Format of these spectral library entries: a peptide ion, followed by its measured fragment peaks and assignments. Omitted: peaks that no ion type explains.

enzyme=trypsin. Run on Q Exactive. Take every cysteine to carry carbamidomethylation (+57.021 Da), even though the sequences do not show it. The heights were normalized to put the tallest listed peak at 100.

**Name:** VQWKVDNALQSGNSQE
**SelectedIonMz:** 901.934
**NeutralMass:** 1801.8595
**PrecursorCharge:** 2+
Peak & mz & Abundance & label \\
1 & 228.136 & 11.1 & b2 \\
2 & 346.134 & 9.3 & internal SGNS \\
3 & 604.227 & 8.5 & y6-NH3 \\
4 & 621.247 & 23.4 & y6 \\
5 & 623.364 & 9.3 & b5-H2O \\
6 & 641.367 & 7.7 & b5 \\
7 & 749.304 & 17.7 & y7 \\
8 & 756.403 & 29.9 & b6 \\
9 & 828.410 & 8.8 & b15 2+ \\
10 & 862.393 & 18.2 & y8 \\
11 & 870.444 & 10.8 & b7 \\
12 & 933.435 & 10.5 & y9 \\
13 & 941.491 & 26.1 & b8 \\
14 & 1037.543 & 7.3 & b9-NH3 \\
15 & 1054.571 & 27.4 & b9 \\
16 & 1182.627 & 14.0 & b10 \\
17 & 1269.660 & 7.2 & b11 \\
18 & 1802.863 & 100.0 & p \\
END
ID confidence: 0.99